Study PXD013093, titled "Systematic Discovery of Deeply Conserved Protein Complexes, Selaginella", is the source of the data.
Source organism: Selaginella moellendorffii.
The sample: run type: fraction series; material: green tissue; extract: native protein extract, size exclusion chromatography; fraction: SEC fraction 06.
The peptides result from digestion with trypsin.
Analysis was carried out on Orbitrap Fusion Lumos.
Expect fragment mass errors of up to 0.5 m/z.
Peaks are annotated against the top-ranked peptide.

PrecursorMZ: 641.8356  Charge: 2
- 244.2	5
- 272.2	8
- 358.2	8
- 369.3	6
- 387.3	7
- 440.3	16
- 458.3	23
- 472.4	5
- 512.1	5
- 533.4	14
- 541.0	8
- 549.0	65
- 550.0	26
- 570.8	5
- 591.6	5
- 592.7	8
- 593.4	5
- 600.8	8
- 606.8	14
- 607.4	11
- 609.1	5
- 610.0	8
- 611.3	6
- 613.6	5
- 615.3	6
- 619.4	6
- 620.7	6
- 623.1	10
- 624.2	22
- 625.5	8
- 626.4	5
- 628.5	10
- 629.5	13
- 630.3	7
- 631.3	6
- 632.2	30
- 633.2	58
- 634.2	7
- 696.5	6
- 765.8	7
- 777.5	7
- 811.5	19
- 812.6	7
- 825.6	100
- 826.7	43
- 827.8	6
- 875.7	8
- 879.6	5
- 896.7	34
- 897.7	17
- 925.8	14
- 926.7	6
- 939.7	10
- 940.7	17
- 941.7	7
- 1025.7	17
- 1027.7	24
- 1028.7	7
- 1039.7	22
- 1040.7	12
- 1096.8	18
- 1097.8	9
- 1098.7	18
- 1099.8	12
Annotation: 369.3 b4-H2O, 387.3 b4, 440.3 b5-H2O, 458.3 b5, 549.0 y10 2+, 633.2 prec-H2O 2+, 825.6 y7, 826.7 y7 13C, 879.6 y8-NH3, 896.7 y8, 897.7 y8 13C, 925.8 b9, 926.7 b9 13C, 1025.7 y9, 1039.7 b10, 1040.7 b10 13C, 1096.8 y10, 1097.8 y10 13C
Top hit: SVAEAPQELNPK
Reliability: firm
Modified residues: none; Molecular formula: C55H91N15O20; Calculated monoisotopic mass: 1281.6565 Da; Error: +0.1 ppm; Matched intensity: 51%; Observed mass: 1281.657 Da; Residues whose order the peaks leave open: S1-V2, P6-L9, P11-K12